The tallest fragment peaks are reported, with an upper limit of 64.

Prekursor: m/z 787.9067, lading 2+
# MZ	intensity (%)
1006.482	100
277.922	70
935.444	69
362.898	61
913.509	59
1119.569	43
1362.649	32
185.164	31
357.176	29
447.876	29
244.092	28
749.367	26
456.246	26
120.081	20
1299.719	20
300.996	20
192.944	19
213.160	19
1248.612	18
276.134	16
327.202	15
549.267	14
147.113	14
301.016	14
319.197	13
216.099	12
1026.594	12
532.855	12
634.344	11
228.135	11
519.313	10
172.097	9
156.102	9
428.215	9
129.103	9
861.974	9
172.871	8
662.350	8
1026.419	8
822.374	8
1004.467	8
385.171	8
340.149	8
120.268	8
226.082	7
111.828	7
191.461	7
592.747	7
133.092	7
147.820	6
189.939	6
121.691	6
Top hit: VLNELAWDDK[Lactyl]TAK
P(correct): 0.90
Elemental formula: C70H111N17O24; Calculated mass: 1573.7988 Da; Mass error: +0.0 ppm; Share of listed intensity explained: 51%; Precursor neutral mass: 1573.799 Da; Order not fixed by the main ion series: V1-L2, T11-A12
Marked peaks:
147.11: y1
319.20: y3
519.31: y4
634.34: y5
749.37: y6
935.44: y7
1006.48: y8
1119.57: y9
1248.61: y10
1362.65: y11
213.16: b2
327.20: b3
456.25: b4
129.10: y1-H2O
185.16: a2
216.10: int(NE-CO)
226.08: int(NE-H2O)
228.14: int(LN)
244.09: int(NE)
357.18: int(LNE)
428.22: int(NELA)

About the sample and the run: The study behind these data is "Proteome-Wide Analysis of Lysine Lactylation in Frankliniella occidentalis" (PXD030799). The sample was obtained from Frankliniella sp. BIOUG14947-G11. Whole thrips ground in liquid nitrogen, urea lysis, TCA precipitation, trypsin digestion, anti-L-lactyllysine antibody immunoaffinity enrichment; nanoLC reversed-phase C18, 60 min gradient, Orbitrap data-dependent MS/MS (HCD). Sample details: material: whole insect; extract: anti-lactyllysine immunoaffinity enrichment. The sample was digested using trypsin. Mass spectrometer: Q Exactive HF. Fragmentation method: HCD.